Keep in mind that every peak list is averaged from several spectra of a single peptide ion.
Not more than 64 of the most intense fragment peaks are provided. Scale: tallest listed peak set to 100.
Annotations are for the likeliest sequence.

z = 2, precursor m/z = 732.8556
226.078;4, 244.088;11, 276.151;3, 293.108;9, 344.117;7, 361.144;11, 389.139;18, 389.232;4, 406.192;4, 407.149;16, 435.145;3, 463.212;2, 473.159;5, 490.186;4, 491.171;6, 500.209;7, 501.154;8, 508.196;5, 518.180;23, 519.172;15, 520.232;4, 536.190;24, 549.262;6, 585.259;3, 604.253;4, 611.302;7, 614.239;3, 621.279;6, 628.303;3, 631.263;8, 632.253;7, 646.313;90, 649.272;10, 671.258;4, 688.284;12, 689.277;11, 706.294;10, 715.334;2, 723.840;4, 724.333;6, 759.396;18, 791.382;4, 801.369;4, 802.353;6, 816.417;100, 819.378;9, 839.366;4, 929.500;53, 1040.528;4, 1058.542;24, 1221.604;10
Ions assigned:
276.151: y2 +EK
389.232: y3 +I
549.262: y4 +C(+57.02)
646.313: y5 +P
759.396: y6 +L
816.417: y7 +G
929.500: y8 +L
1058.542: y9 +E
1221.604: y10 +Y
611.302: y10^2+
244.088: b2 +EN
407.149: b3 +Y
536.190: b4 +E
649.272: b5 +L
706.294: b6 +G
819.378: b7 +L
628.303: y5-H2O
1040.528: y9-H2O
226.078: b2-H2O
389.139: b3-H2O
518.180: b4-H2O
631.263: b5-H2O
632.253: b5-NH3
688.284: b6-H2O
801.369: b7-H2O
802.353: b7-NH3
508.196: a4
621.279: a5
791.382: a7
723.840: p-H2O^2+
724.333: p-NH3^2+
293.108: YE internal
406.192: YEL internal
463.212: YELG internal
500.209: PC(+57.02)IE internal
520.232: NYEL internal
689.277: b6-H2O iso1
Possible peptides:
  ENYELGLPC(+57.02)IEK [0.99]
Monoisotopic mass: 1463.6966 Da
Backbone bonds with an ion: 9 of 11
From protein: Caffeoyl-CoA O-methyltransferase 1 (CCOAOMT1, Q9XGD6)
Position in protein: 126-137

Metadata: Taxonomy: Zea mays. Precursors were fragmented using CID.